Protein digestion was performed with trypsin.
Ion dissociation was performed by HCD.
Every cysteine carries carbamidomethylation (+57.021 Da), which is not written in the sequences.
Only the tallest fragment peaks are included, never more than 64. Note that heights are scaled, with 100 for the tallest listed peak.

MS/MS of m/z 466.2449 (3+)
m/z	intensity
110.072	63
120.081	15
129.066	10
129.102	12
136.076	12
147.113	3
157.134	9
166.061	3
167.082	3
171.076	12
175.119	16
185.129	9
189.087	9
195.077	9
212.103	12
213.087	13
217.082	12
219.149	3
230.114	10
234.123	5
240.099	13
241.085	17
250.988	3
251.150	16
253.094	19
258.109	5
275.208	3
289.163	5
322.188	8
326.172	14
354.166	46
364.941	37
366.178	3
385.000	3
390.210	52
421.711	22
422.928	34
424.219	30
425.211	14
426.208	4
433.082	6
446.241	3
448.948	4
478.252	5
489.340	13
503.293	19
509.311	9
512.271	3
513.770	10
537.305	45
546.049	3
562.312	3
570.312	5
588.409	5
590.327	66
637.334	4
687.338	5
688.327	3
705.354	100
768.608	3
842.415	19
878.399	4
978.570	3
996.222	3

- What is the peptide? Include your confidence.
  1. QELAIHDSLTNR (firm, 99%)

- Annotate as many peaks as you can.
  {"705.35": "y6", "590.33": "y5", "110.07": "imm. H", "390.21": "y3", "354.17": "b3-NH3", "537.31": "b5-H2O", "424.22": "b4-H2O", "421.71": "y7++", "253.09": "internal HD", "842.42": "y7", "503.29": "y4", "241.09": "b2-NH3", "251.15": "internal IH", "175.12": "y1", "240.10": "b2-H2O", "513.77": "y9++", "230.11": "a2", "157.13": "internal LA-CO", "185.13": "internal LA", "322.19": "internal AIH", "289.16": "y2", "687.34": "y6-H2O", "258.11": "b2", "570.31": "y10++", "478.25": "y8++", "366.18": "internal IHD", "688.33": "y6-NH3"}

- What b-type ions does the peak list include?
  b2.